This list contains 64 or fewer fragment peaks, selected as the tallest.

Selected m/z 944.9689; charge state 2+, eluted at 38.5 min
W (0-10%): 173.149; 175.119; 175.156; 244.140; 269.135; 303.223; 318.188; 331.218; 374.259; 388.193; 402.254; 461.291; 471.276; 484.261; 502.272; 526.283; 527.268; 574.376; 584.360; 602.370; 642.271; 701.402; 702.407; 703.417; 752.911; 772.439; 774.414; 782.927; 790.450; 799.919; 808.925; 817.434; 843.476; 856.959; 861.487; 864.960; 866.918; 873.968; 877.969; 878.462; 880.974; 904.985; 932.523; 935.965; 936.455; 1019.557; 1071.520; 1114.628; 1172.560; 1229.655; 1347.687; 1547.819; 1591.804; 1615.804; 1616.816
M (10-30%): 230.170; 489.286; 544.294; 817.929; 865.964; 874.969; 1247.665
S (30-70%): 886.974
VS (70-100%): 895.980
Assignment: (+229.16)-TASLTSAASIDGSRS(+79.97)R
Confidence: confident
Elemental formula: C70[13C]4H131N23[15N]O31P; Theoretical neutral mass: 1887.9254 Da; Precursor error: -1.2 ppm; Share of listed intensity explained: 62%; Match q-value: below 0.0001; From protein: Protein NDRG2 (Ndrg2, Q9QYG0); Stretches of unproven order: I10-D11, G12-R14
Matched peaks: 175.12 y1+, 230.17 cleaved tag, 244.14 y2-H3PO4+, 303.22 a1+, 331.22 b1+, 374.26 a2+, 402.25 b2+, 461.29 a3+, 471.28 b3-H2O+, 489.29 b3+, 544.29 y5-H3PO4+, 574.38 a4+, 584.36 b4-H2O+, 602.37 b4+, 642.27 y5+, 703.42 b5+, 772.44 b6-H2O+, 774.41 b14++, 790.45 b6+, 808.93 b15-H3PO4++, 843.48 b7-H2O+, 861.49 b7+, 895.98 parent-H3PO4++, 932.52 b8+, 935.97 parent-H2O++, 936.46 parent-NH3++, 1019.56 b9+, 1114.63 b10-H2O+, 1229.66 b11-H2O+, 1247.67 b11+, 1547.82 b14+

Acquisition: The sample analysed here came from Mus musculus. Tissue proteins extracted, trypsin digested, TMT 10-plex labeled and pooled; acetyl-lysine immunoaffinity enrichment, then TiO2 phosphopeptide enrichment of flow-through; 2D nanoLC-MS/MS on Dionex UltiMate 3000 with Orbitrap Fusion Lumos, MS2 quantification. Conditions of this sample: strain: C57BL/6J; material: quadriceps muscle; extract: TiO2 phosphopeptide enrichment (acetyl-lysine flow-through); sex: female; mixed groups: young, aged, aged + Corylin, pooled reference. Protease used: trypsin. Acquisition was done on Orbitrap Fusion Lumos.